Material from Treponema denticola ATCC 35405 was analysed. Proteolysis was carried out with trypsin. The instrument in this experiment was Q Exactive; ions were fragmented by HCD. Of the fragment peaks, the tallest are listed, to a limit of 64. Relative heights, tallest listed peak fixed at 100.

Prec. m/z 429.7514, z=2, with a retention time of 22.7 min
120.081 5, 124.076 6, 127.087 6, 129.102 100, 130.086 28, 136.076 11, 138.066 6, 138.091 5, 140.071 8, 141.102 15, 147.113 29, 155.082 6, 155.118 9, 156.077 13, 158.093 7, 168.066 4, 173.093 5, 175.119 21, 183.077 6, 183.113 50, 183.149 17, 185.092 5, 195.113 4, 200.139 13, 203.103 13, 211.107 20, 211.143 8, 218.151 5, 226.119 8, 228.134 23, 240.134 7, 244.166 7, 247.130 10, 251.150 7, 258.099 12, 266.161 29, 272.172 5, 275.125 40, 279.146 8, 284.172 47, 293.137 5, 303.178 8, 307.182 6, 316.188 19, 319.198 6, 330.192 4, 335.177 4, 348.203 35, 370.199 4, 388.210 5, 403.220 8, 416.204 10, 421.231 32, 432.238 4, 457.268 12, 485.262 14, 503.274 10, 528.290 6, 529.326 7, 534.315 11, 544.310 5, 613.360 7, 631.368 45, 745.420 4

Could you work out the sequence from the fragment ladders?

The precursor, m/z 429.7514 with charge state 2+, has neutral mass 857.488 Da.

Starting from water plus a proton (19.018), the y series reads from the C-terminus:
y1 147.113: +128.095 = K
y2 284.172: +137.059 = H
y3 421.231: +137.059 = H
y4 534.315: +113.084 = L/I
y5 631.368: +97.053 = P
Last y ion to MH+: 227.13 = a mass that would fit A + R, or L/I + N, or Q + V

Result: <227.13>PLHHK, incomplete where a mass is shown. L is written for L/I.

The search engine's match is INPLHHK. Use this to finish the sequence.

The gap of 227.13 is IN, calculated 227.127.
Its calculated mass is 857.487 Da, and the precursor gives 857.488.

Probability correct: 0.99
Peaks accounted for:
147.113,y1
284.172,y2
421.231,y3
534.315,y4
631.368,y5
316.188,y5^2+
228.134,b2
129.102,y1-18
130.086,y1-17
266.161,y2-18
403.220,y3-18
211.107,b2-17
200.139,a2
348.203,internal PLH
388.210,internal LHH
485.262,internal PLHH